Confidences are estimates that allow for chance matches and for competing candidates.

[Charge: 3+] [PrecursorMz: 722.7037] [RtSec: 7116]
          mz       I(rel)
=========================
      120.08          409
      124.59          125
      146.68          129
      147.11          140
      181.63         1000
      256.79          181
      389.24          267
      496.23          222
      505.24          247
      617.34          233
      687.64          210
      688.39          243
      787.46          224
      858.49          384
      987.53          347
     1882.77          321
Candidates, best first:
- TM(+15.99)VFANTVEAVEAVADILEK (strong)
Elemental formula: C95H156N22O33S
Cleavages seen: 7 of 19
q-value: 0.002
Measured neutral mass: 2165.089 Da
Residues whose order the peaks leave open: T1-V11, D16-I17, L18-E19
Annotation: 147.11 y_1 | 389.24 y_3 | 617.34 y_5 | 688.39 y_6 | 787.46 y_7 | 858.49 y_8 | 987.53 y_9 | 120.08 F immonium

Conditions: This one is from Arabidopsis thaliana. The sample: genotype: DCS3 overexpression (HA tag); treatment: immunoprecipitation bait DCS3 (HA tag). The sample was digested using trypsin. Fragmentation by HCD; spectra measured on Orbitrap Fusion.